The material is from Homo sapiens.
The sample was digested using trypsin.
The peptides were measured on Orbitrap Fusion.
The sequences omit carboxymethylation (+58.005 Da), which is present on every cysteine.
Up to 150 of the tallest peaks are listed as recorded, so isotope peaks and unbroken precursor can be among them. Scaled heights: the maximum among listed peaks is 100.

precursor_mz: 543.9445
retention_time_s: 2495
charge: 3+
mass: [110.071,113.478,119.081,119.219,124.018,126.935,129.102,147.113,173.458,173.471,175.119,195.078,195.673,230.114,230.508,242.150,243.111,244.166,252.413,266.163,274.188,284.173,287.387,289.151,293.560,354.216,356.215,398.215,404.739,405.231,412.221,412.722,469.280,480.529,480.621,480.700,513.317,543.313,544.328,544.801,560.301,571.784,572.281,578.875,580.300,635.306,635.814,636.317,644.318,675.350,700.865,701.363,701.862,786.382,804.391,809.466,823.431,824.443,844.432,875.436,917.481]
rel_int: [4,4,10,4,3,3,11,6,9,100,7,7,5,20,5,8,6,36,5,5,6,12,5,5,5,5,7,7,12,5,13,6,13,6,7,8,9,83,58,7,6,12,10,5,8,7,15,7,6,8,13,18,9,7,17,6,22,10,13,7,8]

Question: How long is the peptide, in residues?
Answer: Length: 13 residues.

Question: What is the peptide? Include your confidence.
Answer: TQLQQNIEENKER
Match confidence: 99%

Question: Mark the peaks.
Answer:
y1	175.119
y5	675.350
y6	804.391
y7	917.481
y9^2	580.300
y10^2	644.318
y11^2	700.865
b2	230.114
y6-H2O	786.382
y9-NH3^2	571.784
y10-H2O^2	635.306
y10-NH3^2	635.814
y9-NH3^2+i	572.281
y10-NH3^2+i	636.317
y11^2+i	701.363
y11^2+2i	701.862

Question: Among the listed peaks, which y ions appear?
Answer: y1, y5, y6, y7, y9, y10 and y11.

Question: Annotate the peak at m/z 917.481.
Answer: m/z 917.481: y7, the last 7 residues (IEENKER), charge 1+.

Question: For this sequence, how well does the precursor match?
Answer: Error -0.1 ppm vs. calculated m/z 543.9445.